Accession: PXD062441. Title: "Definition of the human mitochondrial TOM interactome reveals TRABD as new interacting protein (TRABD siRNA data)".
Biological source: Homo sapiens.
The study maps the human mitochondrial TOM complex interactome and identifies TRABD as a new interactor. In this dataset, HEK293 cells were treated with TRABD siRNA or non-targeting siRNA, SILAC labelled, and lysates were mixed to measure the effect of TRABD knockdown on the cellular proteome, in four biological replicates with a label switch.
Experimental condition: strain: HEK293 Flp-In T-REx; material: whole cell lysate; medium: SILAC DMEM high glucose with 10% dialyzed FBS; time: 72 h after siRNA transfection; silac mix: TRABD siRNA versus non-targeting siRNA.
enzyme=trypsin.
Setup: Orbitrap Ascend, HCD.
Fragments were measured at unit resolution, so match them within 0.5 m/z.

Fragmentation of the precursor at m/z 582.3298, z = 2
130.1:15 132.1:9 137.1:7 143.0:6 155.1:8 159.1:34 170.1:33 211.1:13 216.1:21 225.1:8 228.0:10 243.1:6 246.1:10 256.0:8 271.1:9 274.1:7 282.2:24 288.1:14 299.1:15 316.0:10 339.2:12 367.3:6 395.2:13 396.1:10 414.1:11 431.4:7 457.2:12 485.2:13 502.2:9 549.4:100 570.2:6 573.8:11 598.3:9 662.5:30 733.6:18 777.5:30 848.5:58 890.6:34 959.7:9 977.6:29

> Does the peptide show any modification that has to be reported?
Yes - a heavy SILAC label on K10.

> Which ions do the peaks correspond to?
155.1 is y1+, 339.2 is y3+, 549.4 is y5+, 662.5 is y6+, 733.6 is y7+, 367.3 is y7++, 848.5 is y8+, 977.6 is y9+, 502.2 is b4+, 137.1 is y1-H2O+, 959.7 is y9-H2O+, 299.1 is b2-NH3+, 485.2 is b4-NH3+, 288.1 is a2+

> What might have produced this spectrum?
1. WEDAIPLALK[Label:13C(6)15N(2)] (confident, 99%)

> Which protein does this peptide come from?
Leukotriene A-4 hydrolase (LTA4H, P09960), residues 548 to 557.